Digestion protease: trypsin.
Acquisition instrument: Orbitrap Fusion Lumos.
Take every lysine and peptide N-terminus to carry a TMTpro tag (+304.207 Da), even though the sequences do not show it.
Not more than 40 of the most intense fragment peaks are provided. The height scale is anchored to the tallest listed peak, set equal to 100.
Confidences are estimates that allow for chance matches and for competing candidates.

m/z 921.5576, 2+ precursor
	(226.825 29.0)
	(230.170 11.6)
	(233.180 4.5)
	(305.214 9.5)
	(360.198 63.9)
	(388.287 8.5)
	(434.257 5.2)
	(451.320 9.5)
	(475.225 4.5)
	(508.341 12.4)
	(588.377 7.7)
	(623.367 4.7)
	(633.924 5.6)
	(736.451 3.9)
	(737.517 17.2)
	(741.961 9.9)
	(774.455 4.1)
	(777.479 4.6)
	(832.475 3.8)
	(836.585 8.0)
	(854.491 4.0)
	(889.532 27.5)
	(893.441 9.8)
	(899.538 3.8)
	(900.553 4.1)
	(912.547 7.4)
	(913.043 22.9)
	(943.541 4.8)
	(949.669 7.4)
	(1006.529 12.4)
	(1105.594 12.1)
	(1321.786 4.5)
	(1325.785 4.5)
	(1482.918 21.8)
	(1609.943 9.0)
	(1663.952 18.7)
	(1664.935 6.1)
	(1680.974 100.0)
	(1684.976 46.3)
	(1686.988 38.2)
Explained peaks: 360.20 = y4 | 475.23 = y5 +D | 893.44 = y9 | 1006.53 = y10 +L | 1105.59 = y11 +V | 737.52 = b1 +K | 836.59 = b2 +V | 949.67 = b3 +L | 633.92 = b6 2+ +GFI | 1482.92 = b8 +TD | 741.96 = b8 2+ | 777.48 = b9 2+ +A | 912.55 = parent-H2O 2+ | 913.04 = parent-NH3 2+ | 305.21 = intact tag
ID: KVLGFITDAGGR, high
PTMs: only the fixed ones
Molecular formula: C71[13C]14H142N18[15N]4O22
Precursor mass error: -0.7 ppm
Bonds covered: 7 of 11
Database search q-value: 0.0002
Residues the ladder does not order: G4-I6, G10-R12